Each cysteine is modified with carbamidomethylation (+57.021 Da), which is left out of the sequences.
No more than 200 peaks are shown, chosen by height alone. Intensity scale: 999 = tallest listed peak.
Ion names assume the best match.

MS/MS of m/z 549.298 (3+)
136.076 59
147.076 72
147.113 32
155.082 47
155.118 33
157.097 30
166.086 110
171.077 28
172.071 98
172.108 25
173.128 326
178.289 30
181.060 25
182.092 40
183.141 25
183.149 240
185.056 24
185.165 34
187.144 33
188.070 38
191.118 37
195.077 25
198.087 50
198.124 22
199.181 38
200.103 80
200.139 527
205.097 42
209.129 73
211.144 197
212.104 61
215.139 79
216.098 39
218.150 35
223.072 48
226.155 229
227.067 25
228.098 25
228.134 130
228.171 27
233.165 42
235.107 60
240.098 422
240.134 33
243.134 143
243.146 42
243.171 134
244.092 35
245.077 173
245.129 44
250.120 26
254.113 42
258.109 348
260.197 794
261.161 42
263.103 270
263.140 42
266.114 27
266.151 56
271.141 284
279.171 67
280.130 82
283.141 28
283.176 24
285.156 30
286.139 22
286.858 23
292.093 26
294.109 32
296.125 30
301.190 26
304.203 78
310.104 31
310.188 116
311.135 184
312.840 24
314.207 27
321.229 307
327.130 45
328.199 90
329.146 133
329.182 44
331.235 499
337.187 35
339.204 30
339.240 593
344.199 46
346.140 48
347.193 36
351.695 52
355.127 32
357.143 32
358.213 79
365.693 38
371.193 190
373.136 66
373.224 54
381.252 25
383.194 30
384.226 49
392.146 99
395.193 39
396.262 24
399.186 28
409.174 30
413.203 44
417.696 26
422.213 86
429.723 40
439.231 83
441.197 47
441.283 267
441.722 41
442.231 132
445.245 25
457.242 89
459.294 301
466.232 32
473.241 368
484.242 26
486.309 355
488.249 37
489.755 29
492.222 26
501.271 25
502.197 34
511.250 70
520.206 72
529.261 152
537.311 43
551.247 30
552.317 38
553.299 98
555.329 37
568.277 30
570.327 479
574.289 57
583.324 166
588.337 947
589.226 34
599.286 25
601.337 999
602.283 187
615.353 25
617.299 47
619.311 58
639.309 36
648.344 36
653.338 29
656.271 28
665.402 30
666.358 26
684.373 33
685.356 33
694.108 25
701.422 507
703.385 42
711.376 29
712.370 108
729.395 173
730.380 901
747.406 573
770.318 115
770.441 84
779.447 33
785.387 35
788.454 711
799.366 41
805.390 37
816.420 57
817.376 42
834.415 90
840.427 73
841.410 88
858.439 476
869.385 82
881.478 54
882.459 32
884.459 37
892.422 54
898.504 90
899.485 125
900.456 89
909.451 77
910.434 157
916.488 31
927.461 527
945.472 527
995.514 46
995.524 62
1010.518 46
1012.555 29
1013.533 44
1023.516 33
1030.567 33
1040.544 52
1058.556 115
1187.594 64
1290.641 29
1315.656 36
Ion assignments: 172.108 = QA-CO internal, 183.149 = PI-CO internal, 198.087 = QS-H2O internal, 200.103 = QA internal, 200.139 = AK internal, 209.129 = b2-NH3, 211.144 = PI internal, 215.139 = LE-CO internal, 216.098 = QS internal, 226.155 = b2, 227.067 = DE-H2O internal, 233.165 = IF-CO internal, 235.107 = FD-CO internal, 240.098 = EQ-H2O internal, 243.134 = LE internal, 243.171 = y2-NH3, 245.077 = DE internal, 258.109 = EQ internal, 260.197 = y2, 261.161 = IF internal, 263.103 = FD internal, 311.135 = EQA-H2O internal, 314.207 = y3-NH3, 321.229 = b3-H2O, 328.199 = QAK internal, 329.146 = EQA internal, 329.182 = QSL internal, 331.235 = y3, 339.240 = b3, 355.127 = DEQ-H2O internal, 358.213 = PIF internal, 365.693 = b6^2, 371.193 = LEQ internal, 373.136 = DEQ internal, 392.146 = FDE internal, 429.723 = b7^2, 441.283 = y4-H2O, 442.231 = LEQA internal, 457.242 = EQAK internal, 459.294 = y4, 473.241 = b8^2, 486.309 = b4, 520.206 = FDEQ internal, 570.327 = y5-H2O, 583.324 = b5-H2O, 588.337 = y5, 601.337 = b5, 602.283 = PIFDE internal, 701.422 = y6, 712.370 = b6-H2O, 730.380 = b6, 770.441 = y7-H2O, 788.454 = y7, 840.427 = b7-H2O, 841.410 = b7-NH3, 858.439 = b7, 898.504 = y8-H2O, 899.485 = y8-NH3, 927.461 = b8-H2O, 945.472 = b8, 1030.567 = a9, 1040.544 = b9-H2O, 1058.556 = b9, 1187.594 = b10, 1315.656 = b11
Rank 1: KPIFDEQSLEQAKL [0.99]
Mods: none; Chemical formula: C74H120N18O24; Calculated monoisotopic mass: 1644.8723 Da; Bond coverage: 11 of 13; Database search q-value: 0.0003

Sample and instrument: Taxon: Caenorhabditis elegans. Experimental condition: strain: syp-4::ha(ie29); gfp::cosa-1(meIs8); genotype: HA-tagged SYP-4, GFP-tagged COSA-1; material: meiotic nuclei from germline; time: young adult (48 hours after L1); medium: peptone-enriched nematode growth medium with E. coli OP50; treatment: bait: anti-HA antibody (SYP-4::HA); extract: anti-HA immunoprecipitation, in-gel digestion. Protein digestion was performed with chymotrypsin.